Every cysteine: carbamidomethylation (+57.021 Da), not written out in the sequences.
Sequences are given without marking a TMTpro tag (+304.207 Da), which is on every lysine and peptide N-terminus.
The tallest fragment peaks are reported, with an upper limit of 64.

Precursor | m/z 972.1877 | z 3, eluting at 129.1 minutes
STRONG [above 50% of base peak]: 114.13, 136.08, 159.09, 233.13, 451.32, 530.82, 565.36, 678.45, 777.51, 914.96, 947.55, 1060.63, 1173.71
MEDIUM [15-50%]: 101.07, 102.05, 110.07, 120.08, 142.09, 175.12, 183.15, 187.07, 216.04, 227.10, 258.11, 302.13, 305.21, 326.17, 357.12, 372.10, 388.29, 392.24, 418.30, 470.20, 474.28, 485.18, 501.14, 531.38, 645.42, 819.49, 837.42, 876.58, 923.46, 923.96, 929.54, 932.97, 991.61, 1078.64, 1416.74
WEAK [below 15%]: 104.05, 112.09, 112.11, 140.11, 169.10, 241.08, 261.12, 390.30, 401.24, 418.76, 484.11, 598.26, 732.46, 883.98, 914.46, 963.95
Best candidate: LINSSQLLY[Phospho]QEYSDVVLNK (secure)
Molecular formula: C116[13C]14H211N26[15N]4O42P
Intensity explained: 61%
Protein: Rho guanine nucleotide exchange factor 5 (ARHGEF5, Q12774)
Position in protein: 1089-1107
Organism: Homo sapiens
Precursor neutral mass: 2913.541 Da
Marked peaks: 101.07 (immonium Q); 102.05 (immonium E); 136.08 (immonium Y); 216.04 (immonium Y(ph)); 258.11 (QE internal); 302.13 (SDV internal); 305.21 (intact tag); 357.12 (LY[Phospho] internal); 372.10 (Y[Phospho]Q internal); 390.30 (a1+); 418.30 (b1+); 451.32 (y1+); 470.20 (LLY[Phospho] internal); 485.18 (LY[Phospho]Q internal); 501.14 (Y[Phospho]QE internal); 530.82 (y7-H2O++); 531.38 (b2+); 565.36 (y2+); 598.26 (QLLY[Phospho] internal); 645.42 (b3+); 678.45 (y3+); 732.46 (b4+); 777.51 (y4+); 819.49 (b5+); 876.58 (y5+); 929.54 (b6-H2O+); 947.55 (b6+); 991.61 (y6+); 1060.63 (b7+); 1078.64 (y7+); 1173.71 (b8+); 1416.74 (b9+)

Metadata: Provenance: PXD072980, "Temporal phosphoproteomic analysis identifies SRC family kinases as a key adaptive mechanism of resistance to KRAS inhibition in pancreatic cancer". Organism: Homo sapiens. Experimental condition: strain: Panc 04.03; material: pancreatic cancer cells. The sample was digested using trypsin. Fragmentation by HCD; spectra measured on Orbitrap Exploris 480.